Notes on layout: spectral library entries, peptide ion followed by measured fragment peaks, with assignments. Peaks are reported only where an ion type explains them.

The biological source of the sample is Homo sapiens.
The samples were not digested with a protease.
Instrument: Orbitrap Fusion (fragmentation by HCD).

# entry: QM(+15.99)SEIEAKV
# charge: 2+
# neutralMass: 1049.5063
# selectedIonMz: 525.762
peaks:
84.044: 14.0% imm. E-H2O | 84.081: 43.2% imm. K-NH3 | 86.096: 17.8% imm. L/I | 101.071: 8.7% a(1) | 102.055: 7.9% imm. E |
118.086: 10.3% y(1) | 199.072: 9.3% int(SE-H2O) | 200.140: 24.4% int(AK) | 217.082: 16.4% int(SE) | 243.134: 7.5% int(EI) |
246.182: 26.9% y(2) | 259.075: 26.9% b(2)-NH3 | 276.102: 6.7% b(2) | 317.219: 28.5% y(3) | 330.166: 6.5% int(SEI) |
346.107: 16.0% b(3)-NH3 | 428.251: 9.1% y(4)-H2O | 446.262: 22.6% y(4) | 467.223: 10.8% b(8)^2 | 474.166: 11.8% b(4)-H2O |
475.150: 17.0% b(4)-NH3 | 516.756: 100.0% p-H2O^2 | 559.346: 16.6% y(5) | 587.251: 8.1% b(5)-H2O | 588.236: 12.1% b(5)-NH3 |
716.293: 19.7% b(6)-H2O | 775.420: 27.4% y(7) | 787.330: 17.7% b(7)-H2O
Chance of being right: 0.99